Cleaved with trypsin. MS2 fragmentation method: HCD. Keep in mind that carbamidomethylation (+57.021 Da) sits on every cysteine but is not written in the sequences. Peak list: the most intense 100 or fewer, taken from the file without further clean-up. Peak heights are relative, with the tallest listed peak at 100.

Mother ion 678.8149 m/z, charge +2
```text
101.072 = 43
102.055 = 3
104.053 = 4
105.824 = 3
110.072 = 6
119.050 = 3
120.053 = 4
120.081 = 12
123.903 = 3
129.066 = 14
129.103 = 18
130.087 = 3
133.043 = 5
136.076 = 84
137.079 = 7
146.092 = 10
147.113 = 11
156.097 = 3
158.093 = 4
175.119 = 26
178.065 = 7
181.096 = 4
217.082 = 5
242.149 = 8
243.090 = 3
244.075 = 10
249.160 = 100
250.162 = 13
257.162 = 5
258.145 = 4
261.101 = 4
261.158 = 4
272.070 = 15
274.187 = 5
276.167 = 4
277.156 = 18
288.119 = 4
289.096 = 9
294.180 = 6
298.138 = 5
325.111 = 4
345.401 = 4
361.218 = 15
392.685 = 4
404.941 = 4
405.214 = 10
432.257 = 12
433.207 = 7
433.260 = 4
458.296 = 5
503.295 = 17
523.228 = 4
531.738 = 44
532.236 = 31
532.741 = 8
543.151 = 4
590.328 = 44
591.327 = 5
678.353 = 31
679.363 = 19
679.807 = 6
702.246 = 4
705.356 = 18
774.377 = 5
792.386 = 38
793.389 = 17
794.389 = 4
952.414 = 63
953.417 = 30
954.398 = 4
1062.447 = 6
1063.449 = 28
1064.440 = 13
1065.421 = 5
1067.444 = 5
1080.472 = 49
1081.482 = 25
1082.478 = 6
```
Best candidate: YIQCSDSAASVR
Est. probability: 0.99
Not ruled out: none
Modifications: only the fixed ones
Elemental formula: C55H89N17O21S
Theoretical neutral mass: 1355.6140 Da
Explained intensity: 74%
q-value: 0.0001
Residues the ladder does not order: Y1-I2
Fragment assignments:
101.072 immonium Q
133.043 immonium C(cam)
136.076 immonium Y
137.079 immonium Y 13C
158.093 y1-NH3
175.119 y1
242.149 IQ internal
249.160 a2
250.162 a2 13C
257.162 y2-NH3
258.145 ASV internal
261.101 QC-CO internal
274.187 y2
277.156 b2
289.096 QC internal
361.218 y3
405.214 b3
432.257 y4
433.260 y4 13C
503.295 y5
531.738 y10-H2O++
532.236 y10-H2O++ 13C
532.741 y10-H2O++ 13C2
590.328 y6
591.327 y6 13C
705.356 y7
774.377 y8-H2O
792.386 y8
793.389 y8 13C
794.389 y8 13C2
952.414 y9
953.417 y9 13C
1063.449 y10-NH3
1065.421 b10-H2O
1080.472 y10
1081.482 y10 13C
1082.478 y10 13C2